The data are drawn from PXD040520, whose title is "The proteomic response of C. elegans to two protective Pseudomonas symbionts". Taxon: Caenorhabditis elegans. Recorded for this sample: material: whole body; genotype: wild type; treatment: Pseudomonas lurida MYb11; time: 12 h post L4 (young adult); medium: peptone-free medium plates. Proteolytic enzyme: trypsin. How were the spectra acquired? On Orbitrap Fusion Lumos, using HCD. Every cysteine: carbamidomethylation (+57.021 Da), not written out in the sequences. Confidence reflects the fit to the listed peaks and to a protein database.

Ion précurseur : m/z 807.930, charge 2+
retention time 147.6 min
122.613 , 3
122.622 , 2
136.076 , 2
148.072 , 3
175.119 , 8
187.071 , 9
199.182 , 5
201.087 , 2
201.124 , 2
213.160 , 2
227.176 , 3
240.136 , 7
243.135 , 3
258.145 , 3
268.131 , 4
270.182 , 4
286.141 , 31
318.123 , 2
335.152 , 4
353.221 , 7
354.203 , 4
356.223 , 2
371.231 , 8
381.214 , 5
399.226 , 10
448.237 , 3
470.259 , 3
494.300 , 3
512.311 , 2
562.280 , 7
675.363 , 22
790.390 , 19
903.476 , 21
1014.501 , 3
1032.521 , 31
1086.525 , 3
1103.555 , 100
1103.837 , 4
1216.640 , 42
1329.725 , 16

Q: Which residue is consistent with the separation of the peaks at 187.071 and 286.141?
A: Gap 99.070: valine (V), residue mass 99.068.

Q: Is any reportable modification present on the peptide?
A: None to report.

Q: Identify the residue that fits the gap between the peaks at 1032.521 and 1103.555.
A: Spacing 71.034 -> alanine (A), residue mass 71.037.

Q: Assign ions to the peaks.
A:
* 175.12 = y1+ +R
* 335.15 = y2+ +C
* 448.24 = y3+ +L
* 562.28 = y4+ +N
* 675.36 = y5+ +L
* 790.39 = y6+ +D
* 903.48 = y7+ +L
* 1032.52 = y8+ +E
* 1103.56 = y9+ +A
* 1216.64 = y10+ +I
* 1329.73 = y11+ +L
* 187.07 = b2+ +EG
* 286.14 = b3+ +V
* 399.23 = b4+ +L
* 512.31 = b5+ +I
* 318.12 = y2-NH3+
* 1014.50 = y8-H2O+
* 1086.53 = y9-NH3+
* 268.13 = b3-H2O+
* 381.21 = b4-H2O+
* 494.30 = b5-H2O+
* 258.15 = a3+
* 371.23 = a4+
* 199.18 = internal LI-CO
* 201.09 = internal AE
* 213.16 = internal VL
* 227.18 = internal LI
* 243.14 = internal EL
* 270.18 = internal GVL

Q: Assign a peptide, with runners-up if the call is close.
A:
  EGVLIAELDLNLCR (0.99)

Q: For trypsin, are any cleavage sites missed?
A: Zero.

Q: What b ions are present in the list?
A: b2, b3, b4 and b5.

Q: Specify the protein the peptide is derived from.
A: Beta-ureidopropionase (upb-1, Q19437), residues 337 to 350.

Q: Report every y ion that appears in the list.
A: y1, y2, y3, y4, y5, y6, y7, y8, y9, y10 and y11.